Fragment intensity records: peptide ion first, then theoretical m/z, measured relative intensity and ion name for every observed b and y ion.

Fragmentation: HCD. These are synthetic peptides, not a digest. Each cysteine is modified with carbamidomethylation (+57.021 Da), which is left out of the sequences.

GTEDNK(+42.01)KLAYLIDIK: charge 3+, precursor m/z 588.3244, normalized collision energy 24
[147.113, 80] [y(1)]
[159.076, 250] [b(2)]
[260.197, 420] [y(2)]
[301.200, 20] [y(5)^2]
[375.224, 80] [y(3)]
[382.731, 70] [y(6)^2]
[403.146, 30] [b(4)]
[408.198, 40] [b(7)^2]
[464.740, 90] [b(8)^2]
[474.792, 20] [y(8)^2]
[488.308, 230] [y(4)]
[500.259, 130] [b(9)^2]
[517.189, 20] [b(5)]
[538.839, 50] [y(9)^2]
[581.791, 60] [b(10)^2]
[601.392, 290] [y(5)]
[623.892, 60] [y(10)^2]
[638.333, 50] [b(11)^2]
[680.914, 150] [y(11)^2]
[687.294, 60] [b(6)]
[738.427, 490] [y(12)^2]
[752.388, 60] [b(13)^2]
[764.455, 550] [y(6)]
[802.948, 1000] [y(13)^2]
[815.389, 70] [b(7)]
[835.492, 270] [y(7)]
[928.473, 50] [b(8)]
[948.576, 100] [y(8)]
[999.511, 100] [b(9)]
[1076.671, 20] [y(9)]
[1162.574, 40] [b(10)]

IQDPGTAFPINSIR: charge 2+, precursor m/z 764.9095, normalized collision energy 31
[175.119, 50] [y(1)]
[242.150, 300] [b(2)]
[288.203, 10] [y(2)]
[357.177, 340] [b(3)]
[375.235, 40] [y(3)]
[423.745, 10] [y(7)^2]
[489.278, 40] [y(4)]
[511.251, 20] [b(5)]
[586.825, 310] [y(11)^2]
[602.362, 20] [y(5)]
[612.299, 40] [b(6)]
[644.338, 70] [y(12)^2]
[683.336, 60] [b(7)]
[699.415, 690] [y(6)]
[708.367, 10] [y(13)^2]
[830.404, 60] [b(8)]
[846.483, 400] [y(7)]
[917.520, 320] [y(8)]
[1018.568, 100] [y(9)]
[1075.589, 160] [y(10)]
[1172.642, 1000] [y(11)]
[1287.669, 390] [y(12)]

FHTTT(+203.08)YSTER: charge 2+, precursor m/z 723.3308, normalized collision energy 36
[175.119, 110] [y(1)]
[285.135, 1000] [b(2)]
[386.182, 90] [b(3)]
[492.241, 20] [y(4)]
[655.305, 20] [y(5)]
[959.432, 130] [y(6)]
[1060.479, 200] [y(7)]
[1161.527, 500] [y(8)]

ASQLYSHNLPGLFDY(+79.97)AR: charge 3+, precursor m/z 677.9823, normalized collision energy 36
[159.076, 80] [b(2)]
[175.119, 190] [y(1)]
[246.156, 60] [y(2)]
[287.135, 140] [b(3)]
[376.144, 70] [y(5)^2]
[400.219, 70] [b(4)]
[461.197, 30] [y(7)^2]
[489.186, 440] [y(3)]
[509.723, 220] [y(8)^2]
[563.282, 20] [b(5)]
[604.213, 520] [y(4)]
[691.816, 40] [y(11)^2]
[751.281, 790] [y(5)]
[787.373, 90] [b(7)]
[864.365, 180] [y(6)]
[873.406, 60] [y(14)^2]
[901.416, 270] [b(8)]
[921.387, 520] [y(7)]
[1014.500, 160] [b(9)]
[1018.439, 1000] [y(8)]
[1131.523, 50] [y(9)]
[1168.575, 60] [b(11)]
[1245.566, 60] [y(10)]

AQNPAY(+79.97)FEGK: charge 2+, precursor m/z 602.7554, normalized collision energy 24
[147.113, 10] [y(1)]
[200.103, 640] [b(2)]
[204.134, 40] [y(2)]
[314.146, 340] [b(3)]
[333.177, 10] [y(3)]
[446.186, 110] [y(7)^2]
[480.245, 60] [y(4)]
[503.208, 340] [y(8)^2]
[567.237, 40] [y(9)^2]
[723.275, 60] [y(5)]
[725.265, 20] [b(6)]
[794.312, 60] [y(6)]
[891.365, 1000] [y(7)]
[1001.376, 20] [b(8)]
[1005.408, 710] [y(8)]

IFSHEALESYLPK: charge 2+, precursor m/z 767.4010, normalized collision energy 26
[147.113, 40] [y(1)]
[244.166, 1000] [y(2)]
[261.160, 80] [b(2)]
[348.192, 20] [b(3)]
[357.250, 90] [y(3)]
[485.251, 80] [b(4)]
[507.748, 20] [b(9)^2]
[520.313, 20] [y(4)]
[589.280, 10] [b(10)^2]
[593.809, 370] [y(10)^2]
[607.345, 110] [y(5)]
[614.293, 190] [b(5)]
[637.325, 690] [y(11)^2]
[685.330, 120] [b(6)]
[710.859, 290] [y(12)^2]
[736.388, 90] [y(6)]
[798.414, 100] [b(7)]
[849.472, 110] [y(7)]
[920.509, 250] [y(8)]
[927.457, 140] [b(8)]
[1014.489, 90] [b(9)]
[1049.551, 240] [y(9)]
[1177.552, 160] [b(10)]
[1186.610, 70] [y(10)]
[1273.642, 160] [y(11)]
[1290.636, 410] [b(11)]

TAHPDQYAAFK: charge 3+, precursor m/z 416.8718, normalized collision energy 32
[147.113, 750] [y(1)]
[173.092, 40] [b(2)]
[183.113, 10] [y(3)^2]
[218.631, 30] [y(4)^2]
[261.619, 60] [b(5)^2]
[294.181, 840] [y(2)]
[310.151, 1000] [b(3)]
[325.648, 50] [b(6)^2]
[365.218, 640] [y(3)]
[436.255, 920] [y(4)]
[470.232, 20] [y(8)^2]
[522.231, 390] [b(5)]
[538.762, 30] [y(9)^2]
[574.280, 20] [y(10)^2]
[599.319, 250] [y(5)]
[650.289, 570] [b(6)]
[727.377, 30] [y(6)]
[813.353, 100] [b(7)]
[842.404, 50] [y(7)]
[939.457, 110] [y(8)]

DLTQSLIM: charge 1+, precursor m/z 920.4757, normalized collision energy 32
[229.118, 828] [b(2)]
[263.142, 188] [y(2)]
[330.166, 734] [b(3)]
[458.225, 266] [b(4)]
[545.257, 1000] [b(5)]
[658.341, 328] [b(6)]

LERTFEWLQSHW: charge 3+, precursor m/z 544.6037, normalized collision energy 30
[205.097, 130] [y(1)]
[243.134, 60] [b(2)]
[279.127, 40] [y(4)^2]
[324.179, 20] [b(5)^2]
[335.669, 140] [y(5)^2]
[342.156, 620] [y(2)]
[388.701, 130] [b(6)^2]
[399.235, 70] [b(3)]
[428.709, 50] [y(6)^2]
[429.188, 490] [y(3)]
[481.740, 200] [b(7)^2]
[500.283, 80] [b(4)]
[538.282, 60] [b(8)^2]
[557.247, 670] [y(4)]
[617.288, 10] [y(9)^2]
[647.351, 240] [b(5)]
[670.331, 600] [y(5)]
[695.339, 60] [y(10)^2]
[714.357, 20] [b(11)^2]
[759.860, 100] [y(11)^2]
[776.394, 1000] [b(6)]
[856.410, 180] [y(6)]
[962.473, 460] [b(7)]
[985.453, 20] [y(7)]
[1075.557, 50] [b(8)]